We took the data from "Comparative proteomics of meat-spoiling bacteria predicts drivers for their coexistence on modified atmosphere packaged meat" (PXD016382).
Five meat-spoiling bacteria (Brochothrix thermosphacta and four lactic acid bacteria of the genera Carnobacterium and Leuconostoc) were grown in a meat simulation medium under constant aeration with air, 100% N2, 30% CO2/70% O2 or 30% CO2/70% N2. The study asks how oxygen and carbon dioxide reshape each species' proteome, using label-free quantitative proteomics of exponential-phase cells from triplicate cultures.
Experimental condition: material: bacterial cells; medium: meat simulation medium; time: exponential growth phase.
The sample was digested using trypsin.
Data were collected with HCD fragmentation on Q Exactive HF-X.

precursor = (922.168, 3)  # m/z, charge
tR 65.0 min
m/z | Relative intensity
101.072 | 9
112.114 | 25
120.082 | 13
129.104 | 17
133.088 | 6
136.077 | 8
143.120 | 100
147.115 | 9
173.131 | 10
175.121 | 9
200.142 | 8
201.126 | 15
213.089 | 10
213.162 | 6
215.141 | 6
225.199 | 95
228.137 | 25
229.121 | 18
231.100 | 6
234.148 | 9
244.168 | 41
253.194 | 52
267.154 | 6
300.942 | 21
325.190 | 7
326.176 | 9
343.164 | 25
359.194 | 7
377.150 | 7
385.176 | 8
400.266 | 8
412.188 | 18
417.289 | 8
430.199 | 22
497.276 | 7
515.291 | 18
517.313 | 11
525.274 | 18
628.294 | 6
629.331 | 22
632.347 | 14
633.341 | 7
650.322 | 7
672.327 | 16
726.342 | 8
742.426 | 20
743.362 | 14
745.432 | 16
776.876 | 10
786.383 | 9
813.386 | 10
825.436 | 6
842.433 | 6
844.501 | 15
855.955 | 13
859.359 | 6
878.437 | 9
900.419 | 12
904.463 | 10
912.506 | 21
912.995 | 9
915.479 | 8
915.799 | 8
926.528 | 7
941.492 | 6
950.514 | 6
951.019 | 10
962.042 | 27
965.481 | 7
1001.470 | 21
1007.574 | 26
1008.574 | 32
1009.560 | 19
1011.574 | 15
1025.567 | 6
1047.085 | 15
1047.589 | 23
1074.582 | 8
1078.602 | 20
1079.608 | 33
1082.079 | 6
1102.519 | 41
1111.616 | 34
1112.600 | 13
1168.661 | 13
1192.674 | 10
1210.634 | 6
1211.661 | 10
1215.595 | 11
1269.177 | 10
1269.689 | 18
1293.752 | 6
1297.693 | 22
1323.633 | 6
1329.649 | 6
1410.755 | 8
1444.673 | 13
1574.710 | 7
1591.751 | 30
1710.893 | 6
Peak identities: [(147.115, "y1 +K"), (234.148, "y2 +S"), (1410.755, "y13"), (1710.893, "y16 +SNV"), (855.955, "y16++"), (912.506, "y17++ +I"), (962.042, "y18++ +V"), (1011.574, "y19++ +V"), (1047.085, "y20++ +A"), (1111.616, "y21++ +E"), (1211.661, "y23++ +SI"), (1269.177, "y24++ +D"), (1297.693, "y25++ +G"), (228.137, "b2 +[+57.0215]-IG"), (343.164, "b3 +D"), (430.199, "b4 +S"), (672.327, "b6 +IE"), (743.362, "b7 +A"), (842.433, "b8 +V"), (941.492, "b9 +V"), (129.104, "y1-H2O"), (412.188, "b4-H2O"), (525.274, "b5-H2O"), (143.120, "a1"), (200.142, "a2"), (136.077, "Y immonium"), (1047.589, "y20++ iso1"), (1269.689, "y24++ iso1")]
Potential peptides: {"[+57.0215]-IGDSIEAVVISNVTSDKEGVAYLLSK": "80%"}